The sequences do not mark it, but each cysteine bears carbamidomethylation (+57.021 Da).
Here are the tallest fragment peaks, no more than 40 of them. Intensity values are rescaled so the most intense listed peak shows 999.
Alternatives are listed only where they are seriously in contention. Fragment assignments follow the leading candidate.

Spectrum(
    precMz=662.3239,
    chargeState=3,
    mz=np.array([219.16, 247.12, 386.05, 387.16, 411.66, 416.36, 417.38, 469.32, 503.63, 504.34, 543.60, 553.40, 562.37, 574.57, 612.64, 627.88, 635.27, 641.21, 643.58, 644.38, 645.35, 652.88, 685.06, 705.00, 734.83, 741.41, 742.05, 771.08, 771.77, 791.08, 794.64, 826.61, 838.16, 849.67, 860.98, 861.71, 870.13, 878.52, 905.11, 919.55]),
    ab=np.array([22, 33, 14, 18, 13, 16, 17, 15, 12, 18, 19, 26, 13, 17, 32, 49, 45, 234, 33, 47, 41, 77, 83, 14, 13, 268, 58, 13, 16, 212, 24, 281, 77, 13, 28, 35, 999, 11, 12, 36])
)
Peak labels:
627.88 y10^2+
685.06 y11^2+
741.41 y12^2+
791.08 y13^2+
826.61 y14^2+
870.13 y15^2+
247.12 b2
860.98 y15-H2O^2+
219.16 a2
Sequences that fit:
#1 M[Oxidation]VSAVLNGM[Oxidation]LDQSFRER, probability 99%
Modifications: oxidation on M1 and oxidation on M9 | Elemental formula: C82H137N25O28S2 | Monoisotopic mass: 1983.9506 Da | Mass error: -0.4 ppm | Explained intensity: 66% | Taxon: Homo sapiens | Precursor neutral mass: 1983.950 Da | Order not shown by the fragments: M1-V2, G8-R17

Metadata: This sample is of Homo sapiens origin. The sample: strain: MCF-7; material: cells; extract: immunoprecipitate, in-gel trypsin digest. Digestion enzyme: trypsin. Expect fragment mass errors of up to 0.5 m/z.